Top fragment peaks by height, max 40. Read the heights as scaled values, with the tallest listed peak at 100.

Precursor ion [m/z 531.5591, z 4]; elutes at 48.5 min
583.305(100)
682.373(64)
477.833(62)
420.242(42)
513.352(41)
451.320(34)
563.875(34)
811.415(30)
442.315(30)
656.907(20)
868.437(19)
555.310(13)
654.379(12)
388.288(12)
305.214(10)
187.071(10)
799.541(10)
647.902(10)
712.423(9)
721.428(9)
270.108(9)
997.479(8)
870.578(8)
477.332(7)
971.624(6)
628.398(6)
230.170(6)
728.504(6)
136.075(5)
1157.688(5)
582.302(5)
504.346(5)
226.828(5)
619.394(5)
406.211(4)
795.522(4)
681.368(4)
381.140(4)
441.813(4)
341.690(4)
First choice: [+304.2071]-DYVEGETAAK[+304.2071]K[+304.2071]
Probability correct: 99%
Elemental formula: C76[13C]21H158N16[15N]6O29; Matched intensity: 85%; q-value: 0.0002; Observed mass: 2122.207 Da
Fragment assignments:
y1 +K[+304.2071] 451.32
y2²⁺ +K[+304.2071] 442.32
y3²⁺ +A 477.83
y4²⁺ +A 513.35
y5²⁺ +T 563.88
y6²⁺ +E 628.40
y7²⁺ +G 656.91
y8²⁺ +E 721.43
b1 +[+304.2071]-D 420.24
b2 +Y 583.31
b3 +V 682.37
b4 +E 811.42
b5 +G 868.44
b6 +E 997.48
y6-H2O²⁺ 619.39
y7-H2O²⁺ 647.90
y8-H2O²⁺ 712.42
a2 555.31
a3 654.38
int. EG 187.07
int. AK[+304.2071] 504.35
Y immonium 136.08
tag ion 305.21

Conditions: Protease: trypsin. Instrument | Orbitrap Fusion Lumos.